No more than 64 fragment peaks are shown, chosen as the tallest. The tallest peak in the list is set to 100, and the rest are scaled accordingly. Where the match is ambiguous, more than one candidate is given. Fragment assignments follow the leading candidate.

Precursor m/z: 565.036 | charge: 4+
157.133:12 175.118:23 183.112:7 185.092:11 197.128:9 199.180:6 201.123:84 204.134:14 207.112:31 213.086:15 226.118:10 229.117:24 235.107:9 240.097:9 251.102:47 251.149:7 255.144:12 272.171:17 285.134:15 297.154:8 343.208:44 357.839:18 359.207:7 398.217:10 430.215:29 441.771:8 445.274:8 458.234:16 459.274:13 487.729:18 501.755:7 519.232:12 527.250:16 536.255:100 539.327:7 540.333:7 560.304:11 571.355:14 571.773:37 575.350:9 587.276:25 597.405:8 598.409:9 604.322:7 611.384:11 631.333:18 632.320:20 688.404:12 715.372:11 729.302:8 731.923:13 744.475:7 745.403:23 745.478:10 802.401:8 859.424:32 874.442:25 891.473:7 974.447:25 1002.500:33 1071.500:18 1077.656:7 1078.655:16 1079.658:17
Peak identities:
m/z 175.118: y1 +R
m/z 272.171: y2 +P
m/z 343.208: y3 +A
m/z 458.234: y4 +D
m/z 587.276: y5 +E
m/z 715.372: y6 +K
m/z 802.401: y7 +S
m/z 859.424: y8 +G
m/z 430.215: y8 2+
m/z 974.447: y9 +D
m/z 487.729: y9 2+
m/z 1071.500: y10 +P
m/z 536.255: y10 2+
m/z 357.839: y10 3+
m/z 571.773: y11 2+ +A
m/z 235.107: b2 +AY
m/z 519.232: b4 +FH
m/z 632.320: b5 +L
m/z 745.403: b6 +L
m/z 874.442: b7 +E
m/z 1002.500: b8 +Q
m/z 501.755: b8 2+
m/z 255.144: y2-NH3
m/z 285.134: y5-H2O 2+
m/z 527.250: y10-H2O 2+
m/z 207.112: a2
m/z 604.322: a5
m/z 185.092: internal-PD-CO
m/z 213.086: internal-PD
m/z 251.149: internal-HL
m/z 398.217: internal-FHL
Proposed sequence: AYFHLLEQIAPDGSKEDAPR
ID confidence: 99%
Next best: none in contention
Calculated mass: 2256.1175 Da; Bonds covered: 17 of 19; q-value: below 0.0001; Protein match: Plastin-3 (LOC115568982, A0A671WPF7); Residues: 285-304; Taxon: Sparus aurata; Observed mass: 2256.115 Da

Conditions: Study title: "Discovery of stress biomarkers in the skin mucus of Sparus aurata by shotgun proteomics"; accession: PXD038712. Sample: Sparus aurata. Recorded for this sample: material: skin mucus; treatment: hypoxia. Cleaved with trypsin. Which instrument? Q Exactive.